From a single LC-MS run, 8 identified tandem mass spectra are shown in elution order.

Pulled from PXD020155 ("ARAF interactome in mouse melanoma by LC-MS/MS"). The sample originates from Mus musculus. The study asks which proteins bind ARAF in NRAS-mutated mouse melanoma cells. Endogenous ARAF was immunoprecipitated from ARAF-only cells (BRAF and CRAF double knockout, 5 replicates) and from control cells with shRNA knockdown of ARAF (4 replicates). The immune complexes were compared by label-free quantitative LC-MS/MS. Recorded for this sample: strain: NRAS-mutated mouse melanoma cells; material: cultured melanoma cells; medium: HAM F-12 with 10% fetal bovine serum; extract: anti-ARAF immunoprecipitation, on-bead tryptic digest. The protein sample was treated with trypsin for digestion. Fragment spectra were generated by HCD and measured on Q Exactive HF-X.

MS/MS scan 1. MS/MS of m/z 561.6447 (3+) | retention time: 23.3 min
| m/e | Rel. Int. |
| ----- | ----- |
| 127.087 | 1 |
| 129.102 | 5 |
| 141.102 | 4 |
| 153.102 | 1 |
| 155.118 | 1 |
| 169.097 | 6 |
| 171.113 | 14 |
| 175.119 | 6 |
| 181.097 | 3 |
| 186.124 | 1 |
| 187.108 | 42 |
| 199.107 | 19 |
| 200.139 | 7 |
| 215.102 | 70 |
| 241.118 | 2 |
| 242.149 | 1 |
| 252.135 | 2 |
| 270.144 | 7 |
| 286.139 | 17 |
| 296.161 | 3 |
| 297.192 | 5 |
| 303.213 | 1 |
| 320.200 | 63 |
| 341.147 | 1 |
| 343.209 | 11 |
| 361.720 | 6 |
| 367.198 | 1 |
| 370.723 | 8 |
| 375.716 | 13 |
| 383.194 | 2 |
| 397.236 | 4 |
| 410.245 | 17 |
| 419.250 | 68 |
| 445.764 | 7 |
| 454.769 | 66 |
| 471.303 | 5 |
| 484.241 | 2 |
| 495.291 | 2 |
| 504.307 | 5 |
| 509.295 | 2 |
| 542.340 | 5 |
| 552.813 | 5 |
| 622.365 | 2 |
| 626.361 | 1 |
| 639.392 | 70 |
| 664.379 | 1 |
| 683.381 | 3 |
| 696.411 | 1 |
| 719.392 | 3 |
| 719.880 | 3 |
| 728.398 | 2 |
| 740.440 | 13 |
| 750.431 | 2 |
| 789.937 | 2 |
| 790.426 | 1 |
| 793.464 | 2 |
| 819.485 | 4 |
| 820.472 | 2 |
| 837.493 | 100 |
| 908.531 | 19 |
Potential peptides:
1) NIQQTVSTKGPPEKR 90%
Mods: none
Chemical formula: C71H123N23O24
Precursor error: +0.7 ppm
From protein: Mediator of RNA polymerase II transcription subunit 6 (Med6, Q921D4)
Position in protein: 228-242
Order taken from the database: N1-I2, Q3-K9, P11-E13
Labelled peaks:
- 200.139: a(2)
- 175.119: y(1)
- 397.236: y(7)-H2O^2
- 683.381: y(6)
- 719.392: y(13)-H2O^2
- 719.880: y(13)-NH3^2
- 728.398: y(13)^2
- 793.464: y(7)-H2O
- 303.213: y(2)
- 626.361: y(5)

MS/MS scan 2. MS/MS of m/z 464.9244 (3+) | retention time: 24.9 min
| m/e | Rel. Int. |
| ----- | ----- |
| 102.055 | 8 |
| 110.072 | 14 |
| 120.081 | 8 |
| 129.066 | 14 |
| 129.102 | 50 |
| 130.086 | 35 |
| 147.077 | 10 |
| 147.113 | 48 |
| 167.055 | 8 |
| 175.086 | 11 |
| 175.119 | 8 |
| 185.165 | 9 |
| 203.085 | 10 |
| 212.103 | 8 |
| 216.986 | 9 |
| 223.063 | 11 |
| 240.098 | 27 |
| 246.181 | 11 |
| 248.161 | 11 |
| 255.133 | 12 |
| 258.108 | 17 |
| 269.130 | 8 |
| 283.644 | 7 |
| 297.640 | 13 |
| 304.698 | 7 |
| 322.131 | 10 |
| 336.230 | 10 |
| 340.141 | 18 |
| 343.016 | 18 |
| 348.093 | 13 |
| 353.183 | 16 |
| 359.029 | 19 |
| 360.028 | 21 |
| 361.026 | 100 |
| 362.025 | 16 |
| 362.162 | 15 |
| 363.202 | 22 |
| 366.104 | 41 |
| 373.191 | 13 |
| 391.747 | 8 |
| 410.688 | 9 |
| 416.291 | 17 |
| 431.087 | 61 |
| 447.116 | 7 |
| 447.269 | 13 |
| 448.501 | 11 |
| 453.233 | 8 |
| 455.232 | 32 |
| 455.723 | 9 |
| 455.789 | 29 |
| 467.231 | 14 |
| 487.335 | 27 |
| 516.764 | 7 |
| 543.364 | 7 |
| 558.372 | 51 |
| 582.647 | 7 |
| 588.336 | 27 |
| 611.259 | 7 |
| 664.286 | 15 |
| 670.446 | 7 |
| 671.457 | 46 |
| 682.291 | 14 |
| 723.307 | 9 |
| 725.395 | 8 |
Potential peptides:
1) GGREHGEPLVITK 99%
Mods: none
Chemical formula: C60H101N19O19
Precursor error: -0.5 ppm
From protein: Protein Shroom2 (Shroom2, A2ALU4)
Position in protein: 43-55
Order taken from the database: G1-H5
Labelled peaks:
- 129.102: y(1)-H2O
- 147.113: y(1)
- 130.086: y(1)-NH3
- 362.162: b(7)^2
- 467.231: b(9)^2
- 110.072: H immonium
- 297.640: b(6)^2
- 248.161: y(2)
- 410.688: b(8)^2
- 102.055: E immonium
- 269.130: b(5)^2
- 670.446: y(6)
- 516.764: b(10)^2

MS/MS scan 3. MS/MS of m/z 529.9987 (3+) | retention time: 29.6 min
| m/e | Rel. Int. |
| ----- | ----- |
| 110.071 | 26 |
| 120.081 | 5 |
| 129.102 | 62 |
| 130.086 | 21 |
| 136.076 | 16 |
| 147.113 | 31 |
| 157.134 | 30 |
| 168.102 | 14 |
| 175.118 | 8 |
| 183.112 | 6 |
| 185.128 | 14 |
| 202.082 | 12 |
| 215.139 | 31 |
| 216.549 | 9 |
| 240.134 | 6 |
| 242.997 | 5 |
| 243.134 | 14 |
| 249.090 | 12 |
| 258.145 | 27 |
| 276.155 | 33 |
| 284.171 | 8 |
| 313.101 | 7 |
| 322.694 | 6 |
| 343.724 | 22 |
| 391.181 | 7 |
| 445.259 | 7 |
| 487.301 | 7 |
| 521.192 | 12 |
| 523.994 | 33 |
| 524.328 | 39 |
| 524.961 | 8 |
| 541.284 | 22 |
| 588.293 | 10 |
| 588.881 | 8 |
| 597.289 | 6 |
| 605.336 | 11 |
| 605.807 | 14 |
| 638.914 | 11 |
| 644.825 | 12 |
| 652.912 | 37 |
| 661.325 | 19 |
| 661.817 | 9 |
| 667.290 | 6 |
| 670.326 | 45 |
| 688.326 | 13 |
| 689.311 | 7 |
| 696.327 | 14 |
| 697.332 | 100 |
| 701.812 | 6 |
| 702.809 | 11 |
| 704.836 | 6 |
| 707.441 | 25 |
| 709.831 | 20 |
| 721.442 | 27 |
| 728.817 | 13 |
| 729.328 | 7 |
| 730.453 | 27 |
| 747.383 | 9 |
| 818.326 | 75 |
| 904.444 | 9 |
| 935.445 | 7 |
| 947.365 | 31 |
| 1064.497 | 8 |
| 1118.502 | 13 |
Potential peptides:
1) IQRLVTPRVLQHK 90%
Mods: none
Chemical formula: C71H126N24O17
Precursor error: +0.6 ppm
From protein: Small ribosomal subunit protein eS6 (Rps6, P62754)
Position in protein: 176-188
Order taken from the database: I1-L10
Labelled peaks:
- 129.102: y(1)-H2O
- 524.328: precursor-H2O^3 13C
- 652.912: b(11)^2
- 523.994: precursor-H2O^3
- 147.113: y(1)
- 721.442: b(12)^2
- 110.071: H immonium
- 130.086: y(1)-NH3
- 588.881: b(10)^2
- 284.171: y(2)

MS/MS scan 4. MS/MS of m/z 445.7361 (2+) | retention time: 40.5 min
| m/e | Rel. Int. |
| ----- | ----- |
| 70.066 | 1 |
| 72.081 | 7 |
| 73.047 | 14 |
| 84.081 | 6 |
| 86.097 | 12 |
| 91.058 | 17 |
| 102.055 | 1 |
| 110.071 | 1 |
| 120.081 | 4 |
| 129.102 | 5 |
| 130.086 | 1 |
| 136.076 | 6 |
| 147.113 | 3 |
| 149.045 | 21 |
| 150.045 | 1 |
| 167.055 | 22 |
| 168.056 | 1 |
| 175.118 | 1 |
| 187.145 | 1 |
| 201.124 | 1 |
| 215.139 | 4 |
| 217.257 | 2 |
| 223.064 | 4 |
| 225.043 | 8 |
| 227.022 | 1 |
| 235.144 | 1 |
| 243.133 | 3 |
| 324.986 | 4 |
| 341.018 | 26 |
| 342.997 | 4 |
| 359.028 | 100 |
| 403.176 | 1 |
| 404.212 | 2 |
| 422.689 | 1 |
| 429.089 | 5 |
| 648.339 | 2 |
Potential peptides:
1) LEMLGAEK 90%
Mods: none
Chemical formula: C38H67N9O13S
Precursor error: -0.3 ppm
Order taken from the database: L1-E2, M3-L4, G5-E7
Labelled peaks:
- 86.097: L/I immonium
- 84.081: K-NH3 immonium
- 129.102: y(1)-H2O
- 215.139: a(2)
- 147.113: y(1)
- 243.133: b(2)
- 648.339: y(6)
- 404.212: y(4)
- 102.055: E immonium
- 130.086: y(1)-NH3

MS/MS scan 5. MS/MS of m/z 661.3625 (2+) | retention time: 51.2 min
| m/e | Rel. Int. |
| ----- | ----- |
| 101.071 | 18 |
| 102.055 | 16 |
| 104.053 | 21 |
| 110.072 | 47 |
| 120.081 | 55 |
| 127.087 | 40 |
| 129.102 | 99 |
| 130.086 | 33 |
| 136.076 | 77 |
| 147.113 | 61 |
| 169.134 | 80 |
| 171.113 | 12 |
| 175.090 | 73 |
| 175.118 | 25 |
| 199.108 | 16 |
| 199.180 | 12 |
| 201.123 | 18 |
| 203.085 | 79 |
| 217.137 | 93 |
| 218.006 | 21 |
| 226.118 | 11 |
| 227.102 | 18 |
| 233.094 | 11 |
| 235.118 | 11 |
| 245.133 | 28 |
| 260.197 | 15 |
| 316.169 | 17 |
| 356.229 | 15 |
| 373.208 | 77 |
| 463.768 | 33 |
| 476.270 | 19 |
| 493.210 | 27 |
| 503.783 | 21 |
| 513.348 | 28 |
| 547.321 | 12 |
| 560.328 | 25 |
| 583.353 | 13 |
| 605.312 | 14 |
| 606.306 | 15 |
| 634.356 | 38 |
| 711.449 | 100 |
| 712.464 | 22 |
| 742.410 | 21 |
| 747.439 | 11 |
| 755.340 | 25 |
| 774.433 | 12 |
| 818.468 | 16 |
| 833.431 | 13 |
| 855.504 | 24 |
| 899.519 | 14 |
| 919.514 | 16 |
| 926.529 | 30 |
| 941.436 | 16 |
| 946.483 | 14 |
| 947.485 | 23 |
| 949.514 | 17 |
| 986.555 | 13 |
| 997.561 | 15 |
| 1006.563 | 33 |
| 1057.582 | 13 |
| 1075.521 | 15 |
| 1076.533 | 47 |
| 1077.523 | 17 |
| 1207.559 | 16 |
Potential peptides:
1) AMLSTGFKIPEK 99%
Mods: none
Chemical formula: C60H100N14O17S
Precursor error: -0.5 ppm
From protein: Multifunctional protein CAD (Cad, B2RQC6)
Position in protein: 1302-1313
Order taken from the database: A1-M2, G6-I9, P10-E11
Labelled peaks:
- 129.102: y(1)-H2O
- 203.085: b(2)
- 373.208: y(3)
- 175.090: a(2)
- 147.113: y(1)
- 120.081: F immonium
- 130.086: y(1)-NH3
- 1006.563: y(9)
- 560.328: y(10)^2
- 104.053: M immonium
- 503.783: y(9)^2
- 316.169: b(3)
- 949.514: b(9)
- 818.468: y(7)
- 102.055: E immonium
- 919.514: y(8)
Apparently also in the isolation window: ELRIETIAASSTPTPIRK, charge 3, m/z 661.71; its peaks: y(4) 513.348, y(6) 711.449, b(6) 742.410, b(8) 926.529, b(9) 997.561

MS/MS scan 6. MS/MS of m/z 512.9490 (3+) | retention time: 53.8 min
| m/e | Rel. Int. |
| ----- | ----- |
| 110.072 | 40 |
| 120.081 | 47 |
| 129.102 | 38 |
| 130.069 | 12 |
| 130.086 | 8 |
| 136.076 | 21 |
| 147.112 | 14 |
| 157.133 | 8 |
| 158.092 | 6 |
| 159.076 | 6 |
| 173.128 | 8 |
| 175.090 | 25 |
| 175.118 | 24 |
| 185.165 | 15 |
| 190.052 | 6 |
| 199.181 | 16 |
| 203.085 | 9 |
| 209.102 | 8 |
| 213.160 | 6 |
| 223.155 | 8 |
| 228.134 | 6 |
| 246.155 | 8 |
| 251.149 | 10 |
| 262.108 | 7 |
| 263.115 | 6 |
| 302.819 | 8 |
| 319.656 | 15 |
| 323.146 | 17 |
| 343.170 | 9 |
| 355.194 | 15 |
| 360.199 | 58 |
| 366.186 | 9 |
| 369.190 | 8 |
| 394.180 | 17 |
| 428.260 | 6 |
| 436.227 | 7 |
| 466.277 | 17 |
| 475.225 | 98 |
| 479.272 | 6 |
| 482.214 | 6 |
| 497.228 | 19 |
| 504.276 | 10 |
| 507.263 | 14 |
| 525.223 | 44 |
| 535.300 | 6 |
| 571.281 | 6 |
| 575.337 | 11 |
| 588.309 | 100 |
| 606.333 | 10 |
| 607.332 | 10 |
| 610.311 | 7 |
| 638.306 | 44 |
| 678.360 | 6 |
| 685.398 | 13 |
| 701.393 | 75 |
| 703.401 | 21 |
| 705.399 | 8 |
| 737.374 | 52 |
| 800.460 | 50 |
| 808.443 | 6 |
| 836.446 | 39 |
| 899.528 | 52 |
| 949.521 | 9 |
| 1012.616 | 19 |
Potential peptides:
1) MANAHIVVLIDNAR 99%
Mods: none
Chemical formula: C66H113N21O19S
Precursor error: +0.6 ppm
From protein: Keratin, type I cytoskeletal 23 (Krt23, Q99PS0)
Position in protein: 138-151
Order taken from the database: N3-A4
Labelled peaks:
- 588.309: y(5)
- 475.225: y(4)
- 701.393: y(6)
- 360.199: y(3)
- 899.528: y(8)
- 737.374: b(7)
- 800.460: y(7)
- 525.223: b(5)
- 638.306: b(6)
- 110.072: H immonium
- 836.446: b(8)
- 175.090: a(2)
- 175.118: y(1)
- 703.401: y(13)^2
- 497.228: a(5)
- 1012.616: y(9)
- 323.146: int(NAH)
- 394.180: int(ANAH)
- 319.656: b(6)^2
- 185.165: int(IV-CO)
- 575.337: y(10)^2
- 251.149: int(HI)
- 949.521: b(9)
- 343.170: y(3)-NH3
- 203.085: b(2)
- 223.155: int(HI-CO)
- 246.155: y(2)
- 369.190: b(7)^2
- 209.102: int(AH)
- 436.227: int(NAHI)
- 610.311: a(6)
- 263.115: b(5)^2
- 158.092: y(1)-NH3
- 808.443: a(8)
- 571.281: y(5)-NH3
- 213.160: int(IV)

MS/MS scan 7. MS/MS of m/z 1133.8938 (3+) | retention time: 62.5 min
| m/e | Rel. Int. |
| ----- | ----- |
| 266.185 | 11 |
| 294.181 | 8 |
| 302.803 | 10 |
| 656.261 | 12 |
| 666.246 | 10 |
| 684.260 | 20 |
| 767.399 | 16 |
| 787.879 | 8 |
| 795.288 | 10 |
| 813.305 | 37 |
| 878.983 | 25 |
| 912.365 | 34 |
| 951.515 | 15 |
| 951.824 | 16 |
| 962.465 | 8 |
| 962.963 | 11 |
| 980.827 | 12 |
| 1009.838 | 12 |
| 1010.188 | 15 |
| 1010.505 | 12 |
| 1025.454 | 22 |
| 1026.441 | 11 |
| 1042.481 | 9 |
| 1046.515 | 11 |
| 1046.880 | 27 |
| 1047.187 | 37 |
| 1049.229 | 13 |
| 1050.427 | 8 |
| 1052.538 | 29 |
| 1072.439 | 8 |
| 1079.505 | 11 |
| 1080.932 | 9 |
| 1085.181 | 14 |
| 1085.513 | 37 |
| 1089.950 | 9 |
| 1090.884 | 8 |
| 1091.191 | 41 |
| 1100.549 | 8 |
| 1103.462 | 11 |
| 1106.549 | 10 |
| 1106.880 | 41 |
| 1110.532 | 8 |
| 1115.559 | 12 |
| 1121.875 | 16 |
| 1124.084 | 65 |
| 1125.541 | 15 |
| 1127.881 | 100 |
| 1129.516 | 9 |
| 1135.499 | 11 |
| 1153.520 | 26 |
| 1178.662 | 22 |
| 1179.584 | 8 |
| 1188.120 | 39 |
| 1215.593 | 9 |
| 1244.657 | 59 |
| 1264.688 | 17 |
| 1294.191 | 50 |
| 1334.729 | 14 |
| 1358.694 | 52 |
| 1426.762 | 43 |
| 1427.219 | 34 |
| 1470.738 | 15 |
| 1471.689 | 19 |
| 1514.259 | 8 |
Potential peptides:
1) EDQSSHEVLQPLLSSSEGRPFRLGTGANMEK 90%
Mods: none
Chemical formula: C143H231N43O51S
Precursor error: +2.1 ppm
From protein: HECT domain E3 ubiquitin protein ligase 4 (Hectd4, E9Q2E4)
Position in protein: 1960-1990
Order taken from the database: P11-E17, R19-K31
Labelled peaks:
- 1127.881: precursor-H2O^3
- 1124.084: y(21)^2
- 1244.657: y(23)^2
- 1358.694: y(25)^2
- 1294.191: y(24)^2
- 1188.120: y(22)^2
- 813.305: b(7)
- 912.365: b(8)
- 1427.219: y(26)^2
- 1052.538: y(29)^3
- 1153.520: b(10)
- 1025.454: b(9)
- 684.260: b(6)
- 767.399: y(14)^2
- 1470.738: y(27)^2
- 656.261: a(6)
- 1115.559: y(21)-NH3^2
- 1010.505: y(19)-NH3^2
- 962.963: b(18)^2 13C
- 1135.499: b(10)-H2O
- 666.246: b(6)-H2O
- 795.288: b(7)-H2O
- 1090.884: y(30)^3
- 962.465: b(18)^2
- 1514.259: y(28)^2
- 1179.584: y(22)-NH3^2

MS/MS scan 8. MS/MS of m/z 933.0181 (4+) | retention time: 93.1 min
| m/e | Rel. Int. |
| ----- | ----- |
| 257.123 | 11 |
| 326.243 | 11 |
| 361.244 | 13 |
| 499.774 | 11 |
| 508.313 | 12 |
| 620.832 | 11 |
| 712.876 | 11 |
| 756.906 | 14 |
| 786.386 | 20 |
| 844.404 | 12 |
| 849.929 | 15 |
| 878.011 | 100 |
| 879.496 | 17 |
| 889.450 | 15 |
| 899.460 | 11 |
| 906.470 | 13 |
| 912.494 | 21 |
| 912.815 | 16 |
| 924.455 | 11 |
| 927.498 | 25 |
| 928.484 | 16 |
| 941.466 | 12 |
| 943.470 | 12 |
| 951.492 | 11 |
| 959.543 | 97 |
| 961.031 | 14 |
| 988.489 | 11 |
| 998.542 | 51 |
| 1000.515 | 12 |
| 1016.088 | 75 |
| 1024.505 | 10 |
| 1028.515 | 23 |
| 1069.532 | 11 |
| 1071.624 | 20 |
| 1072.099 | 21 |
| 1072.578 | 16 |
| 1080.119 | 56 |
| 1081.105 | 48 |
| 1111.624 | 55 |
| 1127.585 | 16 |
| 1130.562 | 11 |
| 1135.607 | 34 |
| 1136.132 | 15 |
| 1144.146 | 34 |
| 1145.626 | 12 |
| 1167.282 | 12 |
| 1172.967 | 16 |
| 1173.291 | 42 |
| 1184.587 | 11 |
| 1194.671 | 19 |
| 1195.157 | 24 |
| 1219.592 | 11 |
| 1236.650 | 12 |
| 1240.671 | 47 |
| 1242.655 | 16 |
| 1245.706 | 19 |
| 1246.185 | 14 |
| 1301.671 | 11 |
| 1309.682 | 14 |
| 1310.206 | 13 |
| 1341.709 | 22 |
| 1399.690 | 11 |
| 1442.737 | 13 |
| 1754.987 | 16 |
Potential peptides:
1) LVLAGRMGEAIETTQQLYPSLLERNPNLLFTLK 90%
Mods: none
Chemical formula: C168H278N44O49S
Precursor error: +2.6 ppm
From protein: Ran-binding protein 9 (Ranbp9, P69566)
Position in protein: 338-370
Order taken from the database: L1-V2, A4-E9, P19-L29, T31-K33
Labelled peaks:
- 878.011: y(15)^2
- 959.543: y(16)^2
- 1016.088: y(17)^2
- 1080.119: y(18)^2
- 1111.624: b(11)
- 998.542: b(10)
- 1240.671: b(12)
- 1144.146: y(19)^2
- 927.498: b(9)
- 1341.709: b(13)
- 1194.671: y(20)^2
- 1172.967: y(31)^3
- 1127.585: b(21)-H2O^2
- 1754.987: y(15)
- 849.929: b(16)^2
- 906.470: b(17)^2
- 361.244: y(3)
- 508.313: y(4)
- 257.123: int(QQ)
- 712.876: b(14)-H2O^2
- 326.243: b(3)
- 620.832: b(12)^2
- 499.774: b(10)^2